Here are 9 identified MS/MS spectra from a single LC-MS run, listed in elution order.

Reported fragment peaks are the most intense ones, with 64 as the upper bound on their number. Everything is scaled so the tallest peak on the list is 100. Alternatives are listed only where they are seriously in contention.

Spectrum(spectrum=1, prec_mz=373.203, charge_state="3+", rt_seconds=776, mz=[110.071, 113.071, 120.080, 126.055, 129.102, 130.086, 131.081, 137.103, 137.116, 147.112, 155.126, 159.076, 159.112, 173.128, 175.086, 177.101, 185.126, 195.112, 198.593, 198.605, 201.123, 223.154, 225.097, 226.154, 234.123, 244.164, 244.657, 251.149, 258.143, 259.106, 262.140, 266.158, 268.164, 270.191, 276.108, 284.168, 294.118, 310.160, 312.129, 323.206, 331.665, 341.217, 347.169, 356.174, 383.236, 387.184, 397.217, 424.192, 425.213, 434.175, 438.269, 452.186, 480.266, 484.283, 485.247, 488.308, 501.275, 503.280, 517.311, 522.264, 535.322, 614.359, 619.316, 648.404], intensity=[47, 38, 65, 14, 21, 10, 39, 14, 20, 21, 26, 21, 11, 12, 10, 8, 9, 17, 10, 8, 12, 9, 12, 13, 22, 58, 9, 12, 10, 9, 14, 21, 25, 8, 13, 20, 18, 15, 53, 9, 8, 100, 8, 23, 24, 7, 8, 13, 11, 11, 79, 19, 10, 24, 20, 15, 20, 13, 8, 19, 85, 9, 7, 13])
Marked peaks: [(147.11, "y1 +K"), (244.16, "y2 +P"), (341.22, "y3 +P"), (438.27, "y4 +P"), (535.32, "y5 +P"), (268.16, "y5^2+"), (648.40, "y6 +L"), (480.27, "y9^2+ +SSH"), (159.08, "b2 +GT"), (129.10, "y1-H2O"), (130.09, "y1-NH3"), (226.15, "y2-H2O"), (323.21, "y3-H2O"), (452.19, "b5-H2O"), (331.67, "b7-H2O^2+"), (131.08, "a2"), (195.11, "PP internal"), (223.15, "HL-CO internal"), (225.10, "SH internal"), (251.15, "HL internal"), (294.12, "SSH-H2O internal"), (312.13, "SSH internal"), (425.21, "SSHL internal"), (110.07, "H immonium")]
Top hit: GTSSHLPPPPK
Estimated confidence: confident
Explained intensity: 53%

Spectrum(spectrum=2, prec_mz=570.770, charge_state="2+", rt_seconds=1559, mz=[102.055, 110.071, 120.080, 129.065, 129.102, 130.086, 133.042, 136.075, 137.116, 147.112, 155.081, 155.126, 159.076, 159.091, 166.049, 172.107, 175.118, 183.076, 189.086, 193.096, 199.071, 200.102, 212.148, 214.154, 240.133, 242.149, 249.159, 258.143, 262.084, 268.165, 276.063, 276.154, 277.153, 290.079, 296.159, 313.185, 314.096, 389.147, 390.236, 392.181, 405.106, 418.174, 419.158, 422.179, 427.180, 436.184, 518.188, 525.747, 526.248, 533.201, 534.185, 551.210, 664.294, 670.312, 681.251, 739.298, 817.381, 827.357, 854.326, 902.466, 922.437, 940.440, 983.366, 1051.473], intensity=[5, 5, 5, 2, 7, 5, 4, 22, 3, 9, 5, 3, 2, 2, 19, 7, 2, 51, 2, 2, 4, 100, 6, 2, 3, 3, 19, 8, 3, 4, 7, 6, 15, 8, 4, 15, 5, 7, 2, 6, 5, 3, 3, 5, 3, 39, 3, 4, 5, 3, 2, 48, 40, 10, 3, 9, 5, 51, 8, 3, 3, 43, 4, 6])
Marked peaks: [(147.11, "y1 +K"), (276.15, "y2 +E"), (436.18, "y3 +C(+57.02)"), (551.21, "y4 +D"), (664.29, "y5 +I"), (827.36, "y6 +Y"), (940.44, "y7 +L"), (200.10, "b2 +AQ"), (313.19, "b3 +L"), (129.10, "y1-H2O"), (130.09, "y1-NH3"), (258.14, "y2-H2O"), (418.17, "y3-H2O"), (419.16, "y3-NH3"), (533.20, "y4-H2O"), (534.19, "y4-NH3"), (922.44, "y7-H2O"), (1051.47, "y8-NH3"), (525.75, "y8-H2O^2+"), (183.08, "b2-NH3"), (296.16, "b3-NH3"), (172.11, "a2"), (214.15, "QL-CO internal"), (242.15, "QL internal"), (249.16, "LY-CO internal"), (262.08, "C(+57.02)E-CO internal"), (276.06, "DC(+57.02) internal"), (277.15, "LY internal"), (290.08, "C(+57.02)E internal"), (389.15, "IDC(+57.02) internal"), (390.24, "LYI internal"), (392.18, "YID internal"), (405.11, "DC(+57.02)E internal"), (518.19, "IDC(+57.02)E internal"), (102.06, "E immonium"), (133.04, "C(cam) immonium"), (136.08, "Y immonium"), (526.25, "y8-H2O^2+ iso1")]
Top hit: AQLYIDC(+57.02)EK isolated at M+1
Estimated confidence: fairly confident
Explained intensity: 82%

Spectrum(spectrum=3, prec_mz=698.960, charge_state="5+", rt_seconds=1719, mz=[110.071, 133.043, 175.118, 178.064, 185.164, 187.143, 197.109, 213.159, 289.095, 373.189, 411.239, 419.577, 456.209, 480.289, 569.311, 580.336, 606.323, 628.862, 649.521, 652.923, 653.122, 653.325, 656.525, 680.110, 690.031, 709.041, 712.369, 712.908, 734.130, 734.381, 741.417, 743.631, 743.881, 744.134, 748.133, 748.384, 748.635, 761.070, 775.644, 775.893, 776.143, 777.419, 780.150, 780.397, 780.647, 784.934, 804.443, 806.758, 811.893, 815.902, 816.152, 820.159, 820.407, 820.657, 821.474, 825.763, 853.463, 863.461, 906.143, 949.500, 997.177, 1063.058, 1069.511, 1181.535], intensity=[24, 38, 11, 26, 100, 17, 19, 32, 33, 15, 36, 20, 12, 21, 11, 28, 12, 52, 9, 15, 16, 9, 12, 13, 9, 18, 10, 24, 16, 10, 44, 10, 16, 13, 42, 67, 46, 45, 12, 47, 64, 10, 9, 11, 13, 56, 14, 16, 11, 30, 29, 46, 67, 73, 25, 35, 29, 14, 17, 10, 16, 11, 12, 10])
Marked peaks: [(175.12, "y1 +R"), (821.47, "y8"), (411.24, "y8^2+"), (580.34, "y12^2+"), (628.86, "y13^2+ +P"), (419.58, "y13^3+"), (712.91, "y15^2+ +PA"), (741.42, "y16^2+ +G"), (784.93, "y17^2+ +S"), (853.46, "y18^2+ +H"), (569.31, "y18^3+"), (690.03, "y21^3+ +PHQ"), (1063.06, "y22^2+ +G"), (709.04, "y22^3+"), (761.07, "y24^3+ +GV"), (806.76, "y25^3+ +H"), (825.76, "y26^3+ +G"), (863.46, "y27^3+ +L"), (906.14, "y29^3+ +GA"), (997.18, "y32^3+ +GSE"), (213.16, "b2 +LV"), (373.19, "b3 +C(+57.02)"), (804.44, "y8-NH3"), (185.16, "a2"), (289.10, "C(+57.02)Q internal"), (110.07, "H immonium"), (133.04, "C(cam) immonium")]
Top hit: LVC(+57.02)QGSEGALGHGVGPHQHSGPAPPAAVPPPRAGAR isolated at M+1
Estimated confidence: fairly confident
Explained intensity: 47%

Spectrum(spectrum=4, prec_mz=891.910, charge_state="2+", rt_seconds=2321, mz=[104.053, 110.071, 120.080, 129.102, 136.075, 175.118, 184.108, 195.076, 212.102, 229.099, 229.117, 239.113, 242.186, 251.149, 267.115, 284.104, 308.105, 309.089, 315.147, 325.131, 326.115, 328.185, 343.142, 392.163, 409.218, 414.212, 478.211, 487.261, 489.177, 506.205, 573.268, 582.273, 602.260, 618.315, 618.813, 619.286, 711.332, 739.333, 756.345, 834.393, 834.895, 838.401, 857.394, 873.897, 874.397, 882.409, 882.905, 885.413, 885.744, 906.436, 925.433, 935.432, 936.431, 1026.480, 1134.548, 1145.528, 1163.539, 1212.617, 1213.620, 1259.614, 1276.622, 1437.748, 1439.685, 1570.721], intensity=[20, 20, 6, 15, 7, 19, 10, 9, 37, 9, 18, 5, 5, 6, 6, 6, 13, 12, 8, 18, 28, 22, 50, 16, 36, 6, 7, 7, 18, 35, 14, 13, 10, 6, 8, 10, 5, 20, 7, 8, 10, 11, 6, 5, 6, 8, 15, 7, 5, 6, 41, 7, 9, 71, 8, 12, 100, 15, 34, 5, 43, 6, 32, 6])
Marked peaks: [(175.12, "y1 +R"), (409.22, "y3 +FS"), (739.33, "y6 +SQD"), (838.40, "y7 +V"), (925.43, "y8 +S"), (1026.48, "y9 +T"), (1163.54, "y10 +H"), (582.27, "y10^2+"), (1276.62, "y11 +I"), (1439.69, "y12 +Y"), (1570.72, "y13 +M"), (834.39, "y14^2+ +P"), (212.10, "b2 +NP"), (343.14, "b3 +M"), (506.21, "b4 +Y"), (619.29, "b5 +I"), (756.35, "b6 +H"), (857.39, "b7 +T"), (1145.53, "y10-H2O"), (573.27, "y10-H2O^2+"), (195.08, "b2-NH3"), (325.13, "b3-H2O"), (326.12, "b3-NH3"), (489.18, "b4-NH3"), (602.26, "b5-NH3"), (184.11, "a2"), (315.15, "a3"), (478.21, "a4"), (882.41, "precursor-H2O^2+"), (882.91, "precursor-NH3^2+"), (229.10, "PM internal"), (239.11, "HT internal"), (251.15, "IH internal"), (392.16, "PMY internal"), (414.21, "YIH internal"), (104.05, "M immonium"), (110.07, "H immonium"), (120.08, "F immonium"), (136.08, "Y immonium"), (834.90, "y14^2+ iso1")]
Top hit: NPMYIHTSVSQDFSR isolated at M+1
Estimated confidence: fairly confident
Explained intensity: 77%

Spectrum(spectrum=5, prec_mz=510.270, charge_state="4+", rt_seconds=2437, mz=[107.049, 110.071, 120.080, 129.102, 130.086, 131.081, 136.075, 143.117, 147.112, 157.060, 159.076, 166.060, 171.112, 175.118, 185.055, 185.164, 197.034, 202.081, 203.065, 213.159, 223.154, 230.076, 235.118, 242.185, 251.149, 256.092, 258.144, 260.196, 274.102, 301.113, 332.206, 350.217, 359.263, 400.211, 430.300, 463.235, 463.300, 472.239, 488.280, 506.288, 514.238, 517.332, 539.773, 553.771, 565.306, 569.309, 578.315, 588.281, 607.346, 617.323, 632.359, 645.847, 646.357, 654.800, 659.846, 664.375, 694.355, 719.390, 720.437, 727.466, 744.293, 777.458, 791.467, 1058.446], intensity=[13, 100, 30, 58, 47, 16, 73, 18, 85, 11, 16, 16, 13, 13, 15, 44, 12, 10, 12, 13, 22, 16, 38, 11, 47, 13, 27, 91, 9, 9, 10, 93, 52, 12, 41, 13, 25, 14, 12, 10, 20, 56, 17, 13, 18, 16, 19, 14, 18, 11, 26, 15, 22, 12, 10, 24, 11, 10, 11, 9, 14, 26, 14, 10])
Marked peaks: [(147.11, "y1 +K"), (260.20, "y2 +L"), (359.26, "y3 +V"), (430.30, "y4 +A"), (517.33, "y5 +S"), (632.36, "y6 +D"), (719.39, "y7 +S"), (213.16, "b2 +VI"), (350.22, "b3 +H"), (463.30, "b4 +L"), (664.38, "b6 +SN"), (777.46, "b7 +L"), (506.29, "b9^2+ +PH"), (578.32, "b11^2+ +SG"), (659.85, "b12^2+ +Y"), (129.10, "y1-H2O"), (130.09, "y1-NH3"), (242.19, "y2-H2O"), (332.21, "b3-H2O"), (569.31, "b11-H2O^2+"), (694.36, "b13-H2O^2+"), (185.16, "a2"), (131.08, "SA-CO internal"), (143.12, "AV-CO internal"), (159.08, "SA internal"), (171.11, "AV internal"), (185.06, "SD-H2O internal"), (202.08, "SN internal"), (203.07, "SD internal"), (223.15, "IH-CO internal"), (235.12, "PH internal"), (251.15, "IH internal"), (256.09, "DSA-H2O internal"), (258.14, "SAV internal"), (274.10, "DSA internal"), (110.07, "H immonium"), (136.08, "Y immonium")]
Top hit: VIHLSNLPHSGYSDSAVLK isolated at M+1
Estimated confidence: fairly confident
Explained intensity: 76%

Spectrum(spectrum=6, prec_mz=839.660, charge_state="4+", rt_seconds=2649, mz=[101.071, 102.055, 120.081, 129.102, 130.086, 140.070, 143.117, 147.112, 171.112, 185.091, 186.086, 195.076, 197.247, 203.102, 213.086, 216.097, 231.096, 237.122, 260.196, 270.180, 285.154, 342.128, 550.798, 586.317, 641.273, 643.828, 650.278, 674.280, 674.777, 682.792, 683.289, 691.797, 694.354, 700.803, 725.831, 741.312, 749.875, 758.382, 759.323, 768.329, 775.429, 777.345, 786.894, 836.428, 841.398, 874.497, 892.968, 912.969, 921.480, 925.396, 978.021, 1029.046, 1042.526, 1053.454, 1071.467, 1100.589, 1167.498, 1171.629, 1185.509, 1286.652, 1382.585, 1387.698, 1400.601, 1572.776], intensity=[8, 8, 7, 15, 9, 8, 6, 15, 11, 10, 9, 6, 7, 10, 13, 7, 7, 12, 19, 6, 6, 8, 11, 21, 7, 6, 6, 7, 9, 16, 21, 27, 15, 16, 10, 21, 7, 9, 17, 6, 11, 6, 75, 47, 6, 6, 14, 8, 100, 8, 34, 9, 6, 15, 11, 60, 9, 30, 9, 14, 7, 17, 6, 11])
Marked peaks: [(147.11, "y1 +K"), (260.20, "y2 +L"), (775.43, "y6"), (874.50, "y7 +V"), (1100.59, "y9 +PE"), (550.80, "y9^2+"), (1171.63, "y10 +A"), (586.32, "y10^2+"), (1286.65, "y11 +D"), (643.83, "y11^2+"), (1387.70, "y12 +T"), (694.35, "y12^2+"), (758.38, "y13^2+ +Q"), (1572.78, "y14 +G"), (786.89, "y14^2+"), (836.43, "y15^2+ +V"), (892.97, "y16^2+ +L"), (921.48, "y17^2+ +G"), (978.02, "y18^2+ +I"), (231.10, "b2 +ET"), (759.32, "b6"), (1071.47, "b9 +PSQ"), (1185.51, "b10 +N"), (650.28, "b11^2+ +N"), (1400.60, "b12 +T"), (700.80, "b12^2+"), (129.10, "y1-H2O"), (130.09, "y1-NH3"), (749.88, "y13-NH3^2+"), (912.97, "y17-NH3^2+"), (213.09, "b2-H2O"), (342.13, "b3-H2O"), (741.31, "b6-H2O"), (925.40, "b8-H2O"), (1053.45, "b9-H2O"), (1167.50, "b10-H2O"), (641.27, "b11-H2O^2+"), (1382.59, "b12-H2O"), (691.80, "b12-H2O^2+"), (777.35, "b14-NH3^2+"), (102.06, "a1"), (203.10, "a2"), (143.12, "IG-CO internal"), (171.11, "IG internal"), (185.09, "PS internal"), (186.09, "GQ internal"), (216.10, "SQ internal"), (270.18, "GLV internal"), (285.15, "VGQ internal"), (101.07, "Q immonium")]
Top hit: ETEQDRPSQNNTIGLVGQTDAPEVTREELK isolated at M+1
Estimated confidence: fairly confident
Explained intensity: 87%

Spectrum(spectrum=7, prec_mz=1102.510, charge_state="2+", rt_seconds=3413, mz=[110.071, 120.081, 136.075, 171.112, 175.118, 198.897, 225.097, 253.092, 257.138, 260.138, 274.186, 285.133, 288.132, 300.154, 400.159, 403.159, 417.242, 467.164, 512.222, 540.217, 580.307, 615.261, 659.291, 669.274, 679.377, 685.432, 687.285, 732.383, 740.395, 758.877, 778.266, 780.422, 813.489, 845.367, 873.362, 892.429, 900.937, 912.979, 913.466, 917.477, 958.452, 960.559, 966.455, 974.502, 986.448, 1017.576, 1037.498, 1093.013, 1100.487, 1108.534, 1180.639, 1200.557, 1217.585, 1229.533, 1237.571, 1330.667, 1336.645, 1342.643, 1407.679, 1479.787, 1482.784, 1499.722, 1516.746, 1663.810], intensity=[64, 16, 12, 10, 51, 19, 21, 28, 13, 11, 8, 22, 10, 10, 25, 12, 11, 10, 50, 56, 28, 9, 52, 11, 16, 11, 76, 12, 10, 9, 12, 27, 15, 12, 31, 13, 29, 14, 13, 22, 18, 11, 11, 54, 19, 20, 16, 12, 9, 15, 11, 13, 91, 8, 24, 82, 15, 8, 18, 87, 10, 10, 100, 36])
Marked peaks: [(175.12, "y1 +R"), (417.24, "y3 +LE"), (580.31, "y4 +Y"), (679.38, "y5 +V"), (780.42, "y6 +T"), (917.48, "y7 +H"), (974.50, "y8 +G"), (1217.59, "y10 +NE"), (1330.67, "y11 +L"), (1516.75, "y12 +W"), (758.88, "y12^2+"), (1663.81, "y13 +F"), (900.94, "y14^2+ +H"), (958.45, "y15^2+ +D"), (288.13, "b2 +TW"), (403.16, "b3 +D"), (540.22, "b4 +H"), (687.29, "b5 +F"), (873.36, "b6 +W"), (986.45, "b7 +L"), (1100.49, "b8 +N"), (1229.53, "b9 +E"), (1200.56, "y10-NH3"), (1499.72, "y12-NH3"), (892.43, "y14-NH3^2+"), (669.27, "b5-H2O"), (260.14, "a2"), (512.22, "a4"), (659.29, "a5"), (845.37, "a6"), (1093.01, "precursor-H2O^2+"), (225.10, "DH-CO internal"), (253.09, "DH internal"), (257.14, "HF-CO internal"), (285.13, "HF internal"), (400.16, "DHF internal"), (110.07, "H immonium"), (120.08, "F immonium"), (136.08, "Y immonium")]
Top hit: TWDHFWLNEGHTVYLER isolated at M+1
Estimated confidence: fairly confident
Explained intensity: 75%

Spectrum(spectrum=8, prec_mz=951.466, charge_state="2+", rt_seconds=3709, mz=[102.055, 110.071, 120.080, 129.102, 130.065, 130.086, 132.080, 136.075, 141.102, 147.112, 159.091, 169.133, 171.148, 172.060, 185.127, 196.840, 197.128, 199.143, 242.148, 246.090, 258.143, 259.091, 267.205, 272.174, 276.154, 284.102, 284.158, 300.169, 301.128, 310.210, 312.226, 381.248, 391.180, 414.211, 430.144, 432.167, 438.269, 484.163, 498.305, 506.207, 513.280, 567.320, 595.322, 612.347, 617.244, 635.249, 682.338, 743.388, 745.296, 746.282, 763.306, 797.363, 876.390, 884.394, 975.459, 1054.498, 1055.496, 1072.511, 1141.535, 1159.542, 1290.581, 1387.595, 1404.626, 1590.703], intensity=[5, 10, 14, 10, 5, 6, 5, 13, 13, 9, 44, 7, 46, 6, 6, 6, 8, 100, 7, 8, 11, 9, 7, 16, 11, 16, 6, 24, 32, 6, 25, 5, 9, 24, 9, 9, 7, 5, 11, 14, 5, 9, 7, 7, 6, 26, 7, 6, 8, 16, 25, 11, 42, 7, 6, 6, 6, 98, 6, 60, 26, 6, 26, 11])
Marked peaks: [(147.11, "y1 +K"), (276.15, "y2 +E"), (391.18, "y3 +D"), (506.21, "y4 +D"), (635.25, "y5 +E"), (763.31, "y6 +Q"), (876.39, "y7 +L"), (975.46, "y8 +V"), (1072.51, "y9 +P"), (1159.54, "y10 +S"), (1290.58, "y11 +M"), (1404.63, "y12 +N"), (1590.70, "y13 +W"), (199.14, "b2 +VV"), (312.23, "b3 +I"), (498.31, "b4 +W"), (612.35, "b5 +N"), (743.39, "b6 +M"), (129.10, "y1-H2O"), (130.09, "y1-NH3"), (258.14, "y2-H2O"), (617.24, "y5-H2O"), (745.30, "y6-H2O"), (746.28, "y6-NH3"), (1054.50, "y9-H2O"), (1141.54, "y10-H2O"), (1387.60, "y12-NH3"), (595.32, "b5-NH3"), (171.15, "a2"), (169.13, "PV-CO internal"), (197.13, "PV internal"), (242.15, "LQ internal"), (246.09, "NM internal"), (272.17, "IW-CO internal"), (284.16, "SPV internal"), (300.17, "IW internal"), (301.13, "WN internal"), (310.21, "PVL internal"), (414.21, "IWN internal"), (432.17, "WNM internal"), (438.27, "PVLQ internal"), (513.28, "VIWN internal"), (682.34, "PVLQED internal"), (102.06, "E immonium"), (159.09, "W immonium"), (1055.50, "y9-H2O iso1")]
Top hit: VVIWNMSPVLQEDDEK
Estimated confidence: confident
Explained intensity: 85%

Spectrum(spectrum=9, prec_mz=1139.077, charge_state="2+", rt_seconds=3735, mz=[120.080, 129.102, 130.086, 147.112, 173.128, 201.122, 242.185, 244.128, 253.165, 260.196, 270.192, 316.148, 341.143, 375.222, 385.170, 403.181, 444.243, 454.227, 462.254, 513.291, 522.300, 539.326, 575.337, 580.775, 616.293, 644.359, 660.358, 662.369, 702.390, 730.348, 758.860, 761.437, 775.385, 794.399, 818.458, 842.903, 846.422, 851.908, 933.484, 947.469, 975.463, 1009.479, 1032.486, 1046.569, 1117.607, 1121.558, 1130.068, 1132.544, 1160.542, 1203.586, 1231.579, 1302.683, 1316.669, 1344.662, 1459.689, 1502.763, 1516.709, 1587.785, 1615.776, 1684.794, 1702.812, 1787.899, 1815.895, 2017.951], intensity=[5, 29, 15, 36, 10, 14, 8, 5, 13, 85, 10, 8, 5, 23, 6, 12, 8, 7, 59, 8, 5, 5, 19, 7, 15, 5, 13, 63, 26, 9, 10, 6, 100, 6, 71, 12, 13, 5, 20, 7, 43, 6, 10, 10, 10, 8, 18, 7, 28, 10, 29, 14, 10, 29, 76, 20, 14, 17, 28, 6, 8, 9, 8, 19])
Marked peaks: [(147.11, "y1 +K"), (260.20, "y2 +L"), (375.22, "y3 +D"), (462.25, "y4 +S"), (575.34, "y5 +I"), (662.37, "y6 +S"), (761.44, "y7 +V"), (818.46, "y8 +G"), (933.48, "y9 +D"), (1046.57, "y10 +L"), (1117.61, "y11 +A"), (1302.68, "y13 +GQ"), (1502.76, "y15 +AE"), (270.19, "b2 +LR"), (513.29, "b4 +GW"), (660.36, "b5 +F"), (775.39, "b6 +D"), (846.42, "b7 +A"), (975.46, "b8 +E"), (1032.49, "b9 +G"), (1160.54, "b10 +Q"), (580.78, "b10^2+"), (1231.58, "b11 +A"), (616.29, "b11^2+"), (1344.66, "b12 +L"), (1459.69, "b13 +D"), (730.35, "b13^2+"), (1516.71, "b14 +G"), (758.86, "b14^2+"), (1615.78, "b15 +V"), (1702.81, "b16 +S"), (851.91, "b16^2+"), (1815.90, "b17 +I"), (2017.95, "b19 +SD"), (1009.48, "b19^2+"), (129.10, "y1-H2O"), (130.09, "y1-NH3"), (242.19, "y2-H2O"), (444.24, "y4-H2O"), (644.36, "y6-H2O"), (253.17, "b2-NH3"), (1684.79, "b16-H2O"), (842.90, "b16-H2O^2+"), (947.47, "a8"), (1132.54, "a10"), (1203.59, "a11"), (1316.67, "a12"), (1587.79, "a15"), (1787.90, "a17"), (1130.07, "precursor-H2O^2+"), (173.13, "SI-CO internal"), (201.12, "SI internal"), (244.13, "GVS internal"), (316.15, "ISD internal"), (403.18, "SISD internal"), (120.08, "F immonium")]
Top hit: LRGWFDAEGQALDGVSISDLK
Estimated confidence: confident
Explained intensity: 94%

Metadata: Sample origin: Homo sapiens. Sample details: strain: HEK293; material: cells; extract: total proteome; method: SILAC labelling; fraction: 10. Protease used: trypsin. For these spectra the fragmentation method was HCD.